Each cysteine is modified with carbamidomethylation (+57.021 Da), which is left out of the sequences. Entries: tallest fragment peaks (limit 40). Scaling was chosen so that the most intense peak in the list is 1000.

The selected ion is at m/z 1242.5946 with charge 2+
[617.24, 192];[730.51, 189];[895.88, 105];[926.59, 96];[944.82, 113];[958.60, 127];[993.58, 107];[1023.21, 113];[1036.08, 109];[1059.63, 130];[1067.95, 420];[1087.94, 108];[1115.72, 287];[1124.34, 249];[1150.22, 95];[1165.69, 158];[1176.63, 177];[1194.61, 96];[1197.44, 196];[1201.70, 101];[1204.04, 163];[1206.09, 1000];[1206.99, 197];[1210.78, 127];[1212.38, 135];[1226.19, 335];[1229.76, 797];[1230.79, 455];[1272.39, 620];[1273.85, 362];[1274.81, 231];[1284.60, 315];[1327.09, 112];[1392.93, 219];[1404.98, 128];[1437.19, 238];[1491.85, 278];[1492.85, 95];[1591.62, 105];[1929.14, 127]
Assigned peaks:
y5 617.24
y6 +I 730.51
y8 +DV 944.82
y9 +D 1059.63
y11 +TL 1273.85
y12 +M 1404.98
y13 +S 1491.85
b9 993.58
y8-H2O 926.59
b11-NH3 1194.61
y11 iso1 1274.81
y13 iso1 1492.85
Candidate sequences:
1) EDAEIYNSASMTLDDVIEVITR, probability 0.90
Chemical formula: C105H170N26O41S
Calculated monoisotopic mass: 2483.1737 Da
Cleavages seen: 7 of 21
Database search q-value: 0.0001
Species: Eubacterium limosum
Residues the ladder does not order: E1-A9, T12-L13, D15-V16, E18-R22

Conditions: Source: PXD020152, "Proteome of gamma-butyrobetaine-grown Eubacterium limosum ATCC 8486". Taxonomy: Eubacterium limosum. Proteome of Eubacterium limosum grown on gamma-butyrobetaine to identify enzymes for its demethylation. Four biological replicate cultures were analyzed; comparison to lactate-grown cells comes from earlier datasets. The digesting enzyme was trypsin. Recorded on Orbitrap Fusion. Low-resolution MS/MS; allow 0.5 m/z on fragment masses.